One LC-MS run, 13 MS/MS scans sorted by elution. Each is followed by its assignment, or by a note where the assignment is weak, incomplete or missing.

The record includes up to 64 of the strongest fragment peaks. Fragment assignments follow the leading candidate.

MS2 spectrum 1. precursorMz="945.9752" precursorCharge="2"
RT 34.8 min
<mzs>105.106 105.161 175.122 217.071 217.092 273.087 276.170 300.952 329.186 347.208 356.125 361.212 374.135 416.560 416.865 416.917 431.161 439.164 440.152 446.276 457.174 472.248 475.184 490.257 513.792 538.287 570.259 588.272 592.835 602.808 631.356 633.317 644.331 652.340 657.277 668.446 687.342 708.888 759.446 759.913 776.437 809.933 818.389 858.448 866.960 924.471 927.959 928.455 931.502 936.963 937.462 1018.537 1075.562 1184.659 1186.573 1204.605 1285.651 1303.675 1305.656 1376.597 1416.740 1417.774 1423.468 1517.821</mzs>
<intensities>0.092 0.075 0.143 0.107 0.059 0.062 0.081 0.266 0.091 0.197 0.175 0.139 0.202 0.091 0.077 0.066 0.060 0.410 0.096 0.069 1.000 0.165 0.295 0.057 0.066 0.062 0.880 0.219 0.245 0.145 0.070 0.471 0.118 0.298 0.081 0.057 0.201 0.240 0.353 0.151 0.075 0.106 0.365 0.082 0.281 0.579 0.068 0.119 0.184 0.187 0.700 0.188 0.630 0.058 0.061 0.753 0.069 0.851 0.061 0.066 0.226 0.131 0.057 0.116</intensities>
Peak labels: b4-H2O 457.174; b5-H2O 570.259; y13 1303.675; y12 1204.605; prec-NH3++ 937.462; y11 1075.562; y7 759.446; y13++ 652.340; b4 475.184; y17++ 866.960; y14++ 708.888; y14 1416.740; b5 588.272; b3 374.135; b6 687.342; y3 347.208; y10 1018.537; prec-H2O++ 936.963; y9 931.502; b3-H2O 356.125; y12++ 602.808; y1 175.122; y15 1517.821; y16++ 809.933; y17-NH3++ 858.448; y2 276.170; y6 631.356; y4 446.276; y13-H2O 1285.651; b2 273.087; y11++ 538.287
Likeliest peptide: [Carbamyl]-DNTTIVEGSGDKNAVATR - 85%; alternatively something unlisted - 15%
Molecular formula: C75H127N25O32
Backbone bonds with an ion: 15 of 17
Measured neutral mass: 1889.936 Da
Order not shown by the fragments: G10-D11, N13-A14

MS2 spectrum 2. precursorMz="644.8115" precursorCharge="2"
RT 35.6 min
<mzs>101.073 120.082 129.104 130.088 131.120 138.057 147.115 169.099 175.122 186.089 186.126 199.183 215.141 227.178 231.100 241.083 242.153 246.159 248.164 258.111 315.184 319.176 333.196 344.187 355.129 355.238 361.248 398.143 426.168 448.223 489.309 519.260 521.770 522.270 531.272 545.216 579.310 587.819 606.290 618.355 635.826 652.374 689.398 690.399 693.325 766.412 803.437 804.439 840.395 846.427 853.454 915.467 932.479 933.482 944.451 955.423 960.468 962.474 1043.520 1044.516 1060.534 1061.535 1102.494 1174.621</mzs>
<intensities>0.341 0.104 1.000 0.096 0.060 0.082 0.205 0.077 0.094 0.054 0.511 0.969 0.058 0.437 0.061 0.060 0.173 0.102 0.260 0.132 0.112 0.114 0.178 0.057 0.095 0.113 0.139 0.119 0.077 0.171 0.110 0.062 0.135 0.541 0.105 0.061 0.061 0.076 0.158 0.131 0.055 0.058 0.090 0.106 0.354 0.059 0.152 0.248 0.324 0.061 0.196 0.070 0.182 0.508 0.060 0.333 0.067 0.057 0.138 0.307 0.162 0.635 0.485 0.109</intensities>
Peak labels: b2 186.126; y10 1102.494; y7 693.325; y9 955.423; b8 840.395; b3 333.196; b4 448.223; y6 606.290; y3 319.176; b3-H2O 315.184; immonium F 120.082; y1 175.122; b2-NH3 169.099; y5 519.260
Likeliest peptide: GKFDFSSAESGR picked at isotope +1 - 99%
Molecular formula: C55H82N16O20
Backbone bonds with an ion: 9 of 11
Species: Leuconostoc gasicomitatum
Measured neutral mass: 1287.608 Da (M+1 peak)
Order not shown by the fragments: G1-K2, S10-G11

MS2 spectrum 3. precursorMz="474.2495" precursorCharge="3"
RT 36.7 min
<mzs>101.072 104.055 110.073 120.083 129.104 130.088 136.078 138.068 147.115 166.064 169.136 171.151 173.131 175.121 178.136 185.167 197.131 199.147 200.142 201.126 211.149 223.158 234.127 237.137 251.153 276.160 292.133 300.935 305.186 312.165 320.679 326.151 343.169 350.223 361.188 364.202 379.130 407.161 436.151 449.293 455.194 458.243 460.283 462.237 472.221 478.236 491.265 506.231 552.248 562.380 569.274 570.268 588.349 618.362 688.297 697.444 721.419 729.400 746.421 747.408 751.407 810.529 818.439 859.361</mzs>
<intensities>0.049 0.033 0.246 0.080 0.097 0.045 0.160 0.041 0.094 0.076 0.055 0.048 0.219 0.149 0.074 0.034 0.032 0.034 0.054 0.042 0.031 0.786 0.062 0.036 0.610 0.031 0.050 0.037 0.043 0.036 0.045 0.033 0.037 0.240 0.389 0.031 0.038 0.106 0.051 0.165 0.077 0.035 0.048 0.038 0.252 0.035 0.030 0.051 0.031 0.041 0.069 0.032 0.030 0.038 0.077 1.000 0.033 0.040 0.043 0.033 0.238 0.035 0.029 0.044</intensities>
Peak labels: a2 223.158; b2 251.153; y3 361.188; immonium H 110.073; b3 350.223; b4 449.293; y1 175.121; y6 688.297; internal VV-CO 171.151; y8 859.361; b5 562.380; y4 462.237; internal HV 237.137; internal VV 199.147
Likeliest peptide: IHVVLGND[Dehydrated]ETGER - 60%; alternatively IHVVLGNDE[Dehydrated]TGER - 25%; alternatively something unlisted - 15%
Species: Leuconostoc gelidum
Measured neutral mass: 1419.727 Da

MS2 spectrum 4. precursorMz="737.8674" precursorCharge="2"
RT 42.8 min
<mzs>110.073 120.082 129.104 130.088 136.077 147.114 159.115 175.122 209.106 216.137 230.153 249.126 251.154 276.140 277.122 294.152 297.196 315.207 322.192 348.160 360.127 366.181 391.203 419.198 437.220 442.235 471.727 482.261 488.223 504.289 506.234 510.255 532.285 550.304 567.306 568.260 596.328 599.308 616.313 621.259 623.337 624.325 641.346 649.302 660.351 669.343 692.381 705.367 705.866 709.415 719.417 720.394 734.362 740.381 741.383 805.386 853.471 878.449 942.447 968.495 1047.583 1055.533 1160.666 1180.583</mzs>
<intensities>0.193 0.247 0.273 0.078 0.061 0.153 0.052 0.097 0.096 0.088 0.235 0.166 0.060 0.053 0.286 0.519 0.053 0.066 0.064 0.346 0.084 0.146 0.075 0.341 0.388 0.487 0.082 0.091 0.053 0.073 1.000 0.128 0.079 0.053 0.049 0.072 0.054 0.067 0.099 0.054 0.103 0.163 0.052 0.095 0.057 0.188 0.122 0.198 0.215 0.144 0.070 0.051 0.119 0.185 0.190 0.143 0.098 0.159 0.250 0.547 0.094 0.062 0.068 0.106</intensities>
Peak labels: y4 506.234; b9 968.495; y2 294.152; y4-CH4SO 442.235; internal HALD 437.220; b3 348.160; b4 419.198; b2 277.122; y1-H2O 129.104; y8 942.447; immonium F 120.082; y2-CH4SO 230.153; prec-CH4SO++ 13C 705.866; prec-CH4SO++ 705.367; immonium H 110.073; y7-CH4SO 741.383; b6 669.343; b7 740.381; a2 249.126; y8-CH4SO 878.449; y1 147.114; y7 805.386; b11 1180.583; b8 853.471; internal HA 209.106; internal PDM[Oxidation] 360.127; y8++ 471.727; b5 532.285; y1-NH3 130.088; a4 391.203; a5 504.289; y11++ 599.308; internal AIH 322.192; y9 1055.533; internal IH 251.154; y5 621.259; y4-H2O 488.223; y2-H2O 276.140; a6 641.346; y11-CH4SO++ 567.306
Likeliest peptide: FEAAIHALDPDM[Oxidation]K picked at isotope +1 - 99%
Molecular formula: C65H100N16O21S
Backbone bonds with an ion: 10 of 12
Measured neutral mass: 1473.720 Da (M+1 peak)
Order not shown by the fragments: F1-E2, P10-D11

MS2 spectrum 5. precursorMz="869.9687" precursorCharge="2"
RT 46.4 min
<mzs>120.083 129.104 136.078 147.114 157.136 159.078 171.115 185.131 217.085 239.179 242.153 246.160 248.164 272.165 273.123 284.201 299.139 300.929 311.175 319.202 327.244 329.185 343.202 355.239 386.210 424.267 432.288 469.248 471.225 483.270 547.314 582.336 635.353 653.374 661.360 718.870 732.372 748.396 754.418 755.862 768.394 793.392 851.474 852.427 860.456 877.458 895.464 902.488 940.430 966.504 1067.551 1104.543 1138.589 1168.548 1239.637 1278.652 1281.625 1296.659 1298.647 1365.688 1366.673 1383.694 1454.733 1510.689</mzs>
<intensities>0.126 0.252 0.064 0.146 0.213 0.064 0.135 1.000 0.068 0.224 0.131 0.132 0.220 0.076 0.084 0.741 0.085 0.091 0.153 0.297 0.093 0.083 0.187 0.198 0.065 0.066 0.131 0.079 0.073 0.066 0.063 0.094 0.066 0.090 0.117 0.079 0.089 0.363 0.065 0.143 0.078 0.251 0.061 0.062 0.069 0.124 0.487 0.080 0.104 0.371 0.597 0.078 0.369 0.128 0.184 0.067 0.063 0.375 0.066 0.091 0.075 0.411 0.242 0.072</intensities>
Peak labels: b2 185.131; b3 284.201; y10 1067.551; y8 895.464; y14 1383.694; y13 1296.659; y9 966.504; y11 1138.589; y7 748.396; y3 319.202; y1-H2O 129.104; y15 1454.733; y2 248.164; a2 157.136; b4 355.239; y12 1239.637; y1 147.114; internal AV 171.115; internal AVA 242.153; y4 432.288; immonium F 120.083; y8-H2O 877.458; y6 661.360; b7-H2O 582.336; a4 327.244; y14-H2O 1365.688; b8-H2O 653.374; internal AVAS 329.185; y15-H2O++ 718.870; y16-H2O++ 768.394; y14-NH3 1366.673; prec-H2O++ 860.456; y13-H2O 1278.652; b9-H2O 754.418; internal AS 159.078; y5 547.314
Likeliest peptide: IAVASGTATAFSNDIATK picked at isotope +1 - 99%
Molecular formula: C75H124N20O27
Backbone bonds with an ion: 16 of 17
Measured neutral mass: 1737.923 Da (M+1 peak)
Order not shown by the fragments: I1-A2

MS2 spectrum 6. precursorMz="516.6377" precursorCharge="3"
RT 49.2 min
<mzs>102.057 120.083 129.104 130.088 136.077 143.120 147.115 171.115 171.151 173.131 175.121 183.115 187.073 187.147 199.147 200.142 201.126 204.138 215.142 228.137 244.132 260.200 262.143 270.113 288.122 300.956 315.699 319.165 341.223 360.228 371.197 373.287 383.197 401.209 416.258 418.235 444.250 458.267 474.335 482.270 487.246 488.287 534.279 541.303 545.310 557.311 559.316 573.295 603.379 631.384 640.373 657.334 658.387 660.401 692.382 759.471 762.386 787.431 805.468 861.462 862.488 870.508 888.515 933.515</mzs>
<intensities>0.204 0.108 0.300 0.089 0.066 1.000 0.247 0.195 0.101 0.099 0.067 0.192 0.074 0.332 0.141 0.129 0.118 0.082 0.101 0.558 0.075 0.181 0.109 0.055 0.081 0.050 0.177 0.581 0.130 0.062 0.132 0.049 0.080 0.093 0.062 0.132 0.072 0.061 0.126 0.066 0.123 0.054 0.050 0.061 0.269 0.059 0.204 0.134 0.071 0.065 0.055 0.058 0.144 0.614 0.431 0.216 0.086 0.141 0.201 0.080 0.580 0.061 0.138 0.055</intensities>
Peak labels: y6 660.401; y3++ 187.147; y1-H2O 129.104; y1 147.115; y7 759.471; b5 559.316; immonium E 102.057; y2 260.200; b6 658.387; b7 787.431; y8 888.515; y4 474.335; b2 215.142; internal GETI 401.209; y1-NH3 130.088; internal GET 288.122; internal KDTV 444.250; y5 603.379; y8-H2O 870.508; b4 458.267; b5-H2O 541.303; b6-H2O 640.373; internal GET-H2O 270.113; y3 373.287
Likeliest peptide: TLKDTVEVGETILK picked at isotope +2 - 99%
Molecular formula: C68H120N16O24
Backbone bonds with an ion: 11 of 13
Measured neutral mass: 1546.891 Da (M+2 peak)
Order not shown by the fragments: T1-L2, K3-D4

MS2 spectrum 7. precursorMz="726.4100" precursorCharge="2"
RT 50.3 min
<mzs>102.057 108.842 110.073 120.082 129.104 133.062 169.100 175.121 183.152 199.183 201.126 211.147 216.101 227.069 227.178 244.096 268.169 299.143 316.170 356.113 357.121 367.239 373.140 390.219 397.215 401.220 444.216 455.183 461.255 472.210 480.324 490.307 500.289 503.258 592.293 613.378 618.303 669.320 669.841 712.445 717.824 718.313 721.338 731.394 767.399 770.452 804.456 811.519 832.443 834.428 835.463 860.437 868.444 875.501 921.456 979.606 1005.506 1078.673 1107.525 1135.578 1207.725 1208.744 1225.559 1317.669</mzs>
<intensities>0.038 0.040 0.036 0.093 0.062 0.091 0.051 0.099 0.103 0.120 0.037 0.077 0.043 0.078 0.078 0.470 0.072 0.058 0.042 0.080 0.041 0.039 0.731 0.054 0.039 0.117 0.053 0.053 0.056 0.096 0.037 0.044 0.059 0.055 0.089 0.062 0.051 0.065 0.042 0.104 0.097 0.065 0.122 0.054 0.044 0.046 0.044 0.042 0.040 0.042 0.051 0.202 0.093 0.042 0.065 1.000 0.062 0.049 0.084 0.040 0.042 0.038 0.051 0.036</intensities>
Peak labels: y9 979.606; b3 373.140; b2 244.096; y3 401.220; y6 712.445; y1 175.121; b4 472.210; b3-NH3 356.113; b2-NH3 227.069; internal VPA 268.169; y5 613.378; y4 500.289; b4-NH3 455.183; a4 444.216; internal PA 169.100; y10 1078.673; y9++ 490.307; a2 216.101; y7 811.519; y11 1207.725; internal EVPA 397.215; internal VPAV 367.239; immonium E 102.057; internal PAVVI 480.324
Likeliest peptide: DQEVPAVVIVPER picked at isotope +1 - 99%
Molecular formula: C64H107N17O21
Backbone bonds with an ion: 9 of 12
Measured neutral mass: 1450.805 Da (M+1 peak)
Order not shown by the fragments: D1-Q2, P5-A6, P11-E12

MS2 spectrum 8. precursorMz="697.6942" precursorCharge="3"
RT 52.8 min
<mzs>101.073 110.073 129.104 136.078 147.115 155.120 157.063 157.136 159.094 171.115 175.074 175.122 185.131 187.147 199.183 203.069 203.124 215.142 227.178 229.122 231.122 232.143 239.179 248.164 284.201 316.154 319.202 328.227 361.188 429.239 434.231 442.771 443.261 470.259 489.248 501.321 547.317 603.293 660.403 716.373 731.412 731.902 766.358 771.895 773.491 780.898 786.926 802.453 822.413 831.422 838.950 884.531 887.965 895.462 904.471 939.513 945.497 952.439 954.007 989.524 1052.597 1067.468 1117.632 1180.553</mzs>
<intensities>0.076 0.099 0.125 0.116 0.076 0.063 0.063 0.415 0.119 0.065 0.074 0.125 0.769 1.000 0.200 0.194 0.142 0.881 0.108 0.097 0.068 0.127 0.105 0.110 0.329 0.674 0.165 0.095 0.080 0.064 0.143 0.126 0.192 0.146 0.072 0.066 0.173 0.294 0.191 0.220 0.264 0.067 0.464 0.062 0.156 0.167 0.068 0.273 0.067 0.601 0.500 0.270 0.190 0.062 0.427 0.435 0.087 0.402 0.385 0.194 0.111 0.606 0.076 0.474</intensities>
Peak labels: b3 316.154; y14++ 831.422; y8 939.513; y7 802.453; y6 731.412; y12++ 716.373; b2 203.069; y15++ 887.965; y13++ 780.898; y8++ 470.259; y1 175.122; immonium Y 136.078; y9 1052.597; immonium H 110.073; internal LLT 328.227; a2 175.074; y14-H2O++ 822.413; y4 501.321; b4 429.239; y13-H2O++ 771.895
Likeliest peptide: SDLLTESEYIHATEVLNR picked at isotope +1 - 99%
Molecular formula: C90H144N24O33
Backbone bonds with an ion: 11 of 17
Species: Leuconostoc gasicomitatum
Measured neutral mass: 2090.061 Da (M+1 peak)
Order not shown by the fragments: S1-D2, S7-Y9, T13-E14, V15-N17

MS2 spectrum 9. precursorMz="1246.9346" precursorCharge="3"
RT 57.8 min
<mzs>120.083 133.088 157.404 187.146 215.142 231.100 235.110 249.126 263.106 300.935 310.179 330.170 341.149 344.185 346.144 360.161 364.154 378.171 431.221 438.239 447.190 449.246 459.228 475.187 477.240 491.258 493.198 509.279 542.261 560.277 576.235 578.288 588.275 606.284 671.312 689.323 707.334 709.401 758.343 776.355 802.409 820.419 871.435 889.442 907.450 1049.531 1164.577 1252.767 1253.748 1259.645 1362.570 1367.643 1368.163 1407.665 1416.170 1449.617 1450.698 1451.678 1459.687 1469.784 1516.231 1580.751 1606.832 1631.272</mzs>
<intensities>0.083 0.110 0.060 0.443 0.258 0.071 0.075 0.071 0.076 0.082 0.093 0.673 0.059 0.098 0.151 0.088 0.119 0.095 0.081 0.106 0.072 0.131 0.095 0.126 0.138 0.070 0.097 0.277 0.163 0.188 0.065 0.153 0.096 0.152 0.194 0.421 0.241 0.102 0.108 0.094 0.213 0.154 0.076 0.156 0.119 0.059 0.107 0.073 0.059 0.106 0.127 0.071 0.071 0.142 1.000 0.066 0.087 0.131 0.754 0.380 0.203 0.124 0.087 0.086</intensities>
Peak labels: y24++ 1416.170; y25++ 1459.687; b3 330.170; a2 187.146; b6-H2O 689.323; y13 1469.784; y4 509.279; b2 215.142; b6 707.334; b7-H2O 802.409; y26++ 1516.231; b5-H2O 560.277; b8-H2O 889.442; b7 820.419; b5 578.288; internal DFT-H2O 346.144; y24-NH3++ 1407.665; b4 477.240; a4 449.246; y27++ 1580.751; internal DFT 364.154; b8 907.450; y20++ 1164.577; y11 1259.645; y3 438.239; y6 709.401; internal TEL 344.185; internal DFTE 493.198; b4-H2O 459.228; internal FTE 378.171; y2 310.179; internal FTE-H2O 360.161; y25-H2O++ 1450.698; y14 1606.832; y28++ 1631.272; immonium F 120.083; internal TELS 431.221; internal DF 263.106; internal DF-CO 235.110; y23++ 1367.643; internal TE 231.100; internal FT 249.126; internal FTEL 491.258; internal PNE 341.149; y18++ 1049.531
Likeliest peptide: TLDFTELSPNEYTEFESQHPLGTYTQSIAQYK picked at isotope +1 - 99%
Molecular formula: C168H245N39O58
Backbone bonds with an ion: 17 of 31
Species: Leuconostoc gasicomitatum
Measured neutral mass: 3737.782 Da (M+1 peak)
Order not shown by the fragments: T1-L2, N10-Y12, T13-E14, F15-Q18, P20-L21, G22-Q26, S27-I28, Y31-K32

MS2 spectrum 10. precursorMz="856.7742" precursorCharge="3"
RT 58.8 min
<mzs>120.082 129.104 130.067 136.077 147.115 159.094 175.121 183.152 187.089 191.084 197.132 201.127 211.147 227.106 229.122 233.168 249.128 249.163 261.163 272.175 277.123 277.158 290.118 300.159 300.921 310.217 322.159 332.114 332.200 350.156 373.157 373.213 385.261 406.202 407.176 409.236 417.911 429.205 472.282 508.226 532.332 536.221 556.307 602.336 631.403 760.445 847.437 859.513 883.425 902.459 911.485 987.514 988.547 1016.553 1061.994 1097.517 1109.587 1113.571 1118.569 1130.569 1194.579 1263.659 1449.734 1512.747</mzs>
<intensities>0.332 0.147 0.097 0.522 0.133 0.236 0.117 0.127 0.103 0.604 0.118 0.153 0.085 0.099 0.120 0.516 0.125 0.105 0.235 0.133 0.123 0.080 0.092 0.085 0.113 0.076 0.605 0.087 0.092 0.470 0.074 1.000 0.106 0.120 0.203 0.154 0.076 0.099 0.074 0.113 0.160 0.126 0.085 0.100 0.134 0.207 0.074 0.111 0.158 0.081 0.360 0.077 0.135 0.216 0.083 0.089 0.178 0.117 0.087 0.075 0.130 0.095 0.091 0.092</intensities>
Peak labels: y3 373.213; a2 322.159; immonium Y 136.077; b2 350.156; y16++ 911.485; immonium W 159.094; y18++ 1016.553; b3 407.176; y20++ 1109.587; y1-H2O 129.104; y1 147.115; b4 536.221; a4 508.226; y2-NH3++ 130.067; y13 1512.747; internal IPV 310.217; y4 472.282; internal WGE 373.157
Likeliest peptide: YWGEPIPVIHWEDGTTTLVPEK picked at isotope +1 - 90%
Molecular formula: C121H175N27O35
Backbone bonds with an ion: 8 of 21
Measured neutral mass: 2567.301 Da (M+1 peak)
Order not shown by the fragments: Y1-W2, P5-I6, P7-I9, H10-L18, P20-E21

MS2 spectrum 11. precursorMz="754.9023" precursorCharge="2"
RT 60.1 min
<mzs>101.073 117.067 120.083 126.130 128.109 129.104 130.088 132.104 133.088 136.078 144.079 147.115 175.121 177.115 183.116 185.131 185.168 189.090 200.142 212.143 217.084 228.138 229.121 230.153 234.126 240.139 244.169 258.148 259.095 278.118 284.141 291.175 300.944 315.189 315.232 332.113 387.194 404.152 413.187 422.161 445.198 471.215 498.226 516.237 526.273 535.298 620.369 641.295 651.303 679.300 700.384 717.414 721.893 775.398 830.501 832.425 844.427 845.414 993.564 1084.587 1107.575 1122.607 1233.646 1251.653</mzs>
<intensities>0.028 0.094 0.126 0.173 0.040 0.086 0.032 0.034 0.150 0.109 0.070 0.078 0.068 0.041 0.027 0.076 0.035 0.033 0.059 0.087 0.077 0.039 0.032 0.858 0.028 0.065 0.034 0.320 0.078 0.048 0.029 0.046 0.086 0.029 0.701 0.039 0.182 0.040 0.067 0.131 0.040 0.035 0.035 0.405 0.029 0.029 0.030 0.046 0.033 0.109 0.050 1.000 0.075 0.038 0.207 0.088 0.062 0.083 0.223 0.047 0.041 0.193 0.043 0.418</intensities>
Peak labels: y6 717.414; a2 230.153; y10 1251.653; b4 516.237; b2 258.148; y8 993.564; y7 830.501; y9 1122.607; b3 387.194; internal EEY 422.161; immonium F 120.083; b5 679.300; immonium Y 136.078; a1 117.067; internal EE 259.095; y1 175.121; b2-H2O 240.139; internal NL-CO 200.142; y6-NH3 700.384; y10-H2O 1233.646; internal EEY-H2O 404.152; internal NL 228.138; b4-H2O 498.226; a5 651.303
Likeliest peptide: [Carbamidomethyl]-SIEEYIPFANLR - 70%; alternatively something unlisted - 30%
Measured neutral mass: 1507.790 Da

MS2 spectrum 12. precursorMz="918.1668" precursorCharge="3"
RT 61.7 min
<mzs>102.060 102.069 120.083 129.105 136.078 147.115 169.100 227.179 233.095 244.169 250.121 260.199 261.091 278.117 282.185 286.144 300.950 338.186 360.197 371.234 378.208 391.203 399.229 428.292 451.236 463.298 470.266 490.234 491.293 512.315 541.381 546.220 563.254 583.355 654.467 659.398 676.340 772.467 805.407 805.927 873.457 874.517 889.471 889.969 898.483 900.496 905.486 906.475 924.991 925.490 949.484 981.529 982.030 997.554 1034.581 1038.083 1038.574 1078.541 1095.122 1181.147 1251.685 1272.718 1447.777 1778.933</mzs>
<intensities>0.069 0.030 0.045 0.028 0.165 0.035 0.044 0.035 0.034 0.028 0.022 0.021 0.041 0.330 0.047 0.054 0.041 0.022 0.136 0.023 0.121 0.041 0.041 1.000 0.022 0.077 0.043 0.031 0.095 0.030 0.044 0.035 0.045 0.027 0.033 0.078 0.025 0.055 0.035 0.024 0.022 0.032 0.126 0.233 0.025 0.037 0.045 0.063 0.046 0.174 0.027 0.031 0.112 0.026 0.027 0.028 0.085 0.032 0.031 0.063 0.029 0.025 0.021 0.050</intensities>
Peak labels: b2 278.117; y16++ 889.969; y17++ 925.490; immonium Y 136.078; y18++ 982.030; y19++ 1038.574; y22++ 1181.147; internal IGD 286.144; y16 1778.933; internal LAP 282.185; immonium F 120.083; b5 563.254; y8 905.486; internal IGDI 399.229; b3 391.203; b2-NH3 261.091; y1 147.115; y20++ 1095.122; y1-H2O 129.105; b6 676.340; y14++ 805.927; internal LEK 371.234; a2 250.121; y13 1447.777
Likeliest peptide: YNIGDILLAPAYGN[Deamidated]LEKPFTGQVEK picked at isotope +1 - 45%; alternatively YNIGDILLAPAYGNLEKPFTGQ[Deamidated]VEK picked at isotope +1 - 40%
Measured neutral mass: 2751.479 Da (M+1 peak)

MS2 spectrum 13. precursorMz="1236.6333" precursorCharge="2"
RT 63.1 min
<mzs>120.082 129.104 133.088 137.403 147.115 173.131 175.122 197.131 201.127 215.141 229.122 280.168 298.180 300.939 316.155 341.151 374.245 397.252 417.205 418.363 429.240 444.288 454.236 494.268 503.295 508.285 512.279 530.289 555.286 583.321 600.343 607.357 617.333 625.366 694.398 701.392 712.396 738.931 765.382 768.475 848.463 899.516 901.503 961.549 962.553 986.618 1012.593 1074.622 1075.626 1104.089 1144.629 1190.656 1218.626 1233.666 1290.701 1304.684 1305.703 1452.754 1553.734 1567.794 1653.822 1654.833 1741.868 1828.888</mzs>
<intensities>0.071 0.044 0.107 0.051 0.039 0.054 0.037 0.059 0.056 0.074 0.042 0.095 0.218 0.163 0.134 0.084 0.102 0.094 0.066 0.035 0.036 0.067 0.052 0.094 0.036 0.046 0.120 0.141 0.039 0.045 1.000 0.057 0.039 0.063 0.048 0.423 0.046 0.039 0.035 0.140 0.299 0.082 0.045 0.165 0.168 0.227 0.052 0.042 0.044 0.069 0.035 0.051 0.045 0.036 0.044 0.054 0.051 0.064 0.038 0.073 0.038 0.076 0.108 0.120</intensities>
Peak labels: y5 600.343; y6 701.392; y7 848.463; b3-H2O 298.180; y8 13C 962.553; y8 961.549; b5 530.289; internal TVD 316.155; b5-H2O 512.279; y3 374.245; b4-H2O 397.252; internal PEN 341.151; y14 13C 1654.833; b2 215.141; immonium F 120.082; internal TTVD 417.205; b6-H2O 625.366; b2-H2O 197.131; internal TV 201.127; internal TV-CO 173.131; y11 1304.684; internal PENI 454.236; b7-H2O 712.396; y5-NH3 583.321; y1-H2O 129.104; internal DL 229.122; y1 147.115; y14 1653.822; internal TVDL 429.240
Likeliest peptide: LTTVDLSSSDFDDIIFTPENIK picked at isotope +2 - 99%
Molecular formula: C110H172N24O40
Backbone bonds with an ion: 10 of 21
Measured neutral mass: 2471.252 Da (M+2 peak)
Order not shown by the fragments: L1-T2, T3-D5, L6-S8, S9-F11, D12-I14, P18-E19, N20-I21

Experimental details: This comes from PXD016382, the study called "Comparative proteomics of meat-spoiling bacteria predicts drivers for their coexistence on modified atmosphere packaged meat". Sample conditions: material: bacterial cells; medium: meat simulation medium; time: exponential growth phase. The digestion used trypsin. Spectra were acquired by HCD fragmentation; the instrument was Q Exactive HF-X.